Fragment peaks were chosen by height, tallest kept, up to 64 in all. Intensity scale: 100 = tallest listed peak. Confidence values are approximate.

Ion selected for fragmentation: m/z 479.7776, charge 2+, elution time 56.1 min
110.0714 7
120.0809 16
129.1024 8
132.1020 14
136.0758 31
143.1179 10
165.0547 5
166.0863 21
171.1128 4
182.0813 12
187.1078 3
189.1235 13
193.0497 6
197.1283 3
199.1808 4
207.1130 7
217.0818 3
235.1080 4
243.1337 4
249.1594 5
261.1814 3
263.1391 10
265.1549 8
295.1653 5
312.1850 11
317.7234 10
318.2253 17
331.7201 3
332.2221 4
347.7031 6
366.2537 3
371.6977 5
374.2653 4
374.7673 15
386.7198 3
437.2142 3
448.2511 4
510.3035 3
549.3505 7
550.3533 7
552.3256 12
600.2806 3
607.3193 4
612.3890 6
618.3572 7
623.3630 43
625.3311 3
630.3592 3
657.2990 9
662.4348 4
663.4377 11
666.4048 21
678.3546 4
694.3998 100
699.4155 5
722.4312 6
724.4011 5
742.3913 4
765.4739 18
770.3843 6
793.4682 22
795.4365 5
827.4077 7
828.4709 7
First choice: RQAPVAAVF
Estimated confidence: firm, 98%
Molecular formula: C44H71N13O11
Calculated mass: 957.5396 Da
Error: +1.1 ppm
Intensity explained: 45%
Cleavages seen: 4 of 8
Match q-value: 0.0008
Fragment annotation:
120.0809 imm(F)
166.0863 y1
265.1549 y2
312.1850 b6^2+
347.7031 b7^2+
552.3256 b5
623.3630 b6
666.4048 a7
694.3998 b7
765.4739 a8
793.4682 b8

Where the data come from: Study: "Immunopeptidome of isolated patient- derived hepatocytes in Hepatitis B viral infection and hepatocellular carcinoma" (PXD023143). Taxonomy: Homo sapiens. The sample: extract: HLA-I bound peptides (immunoprecipitation). Take into account that no protease digestion was applied to these peptides. Instrument: Orbitrap Fusion Lumos (fragmentation by HCD).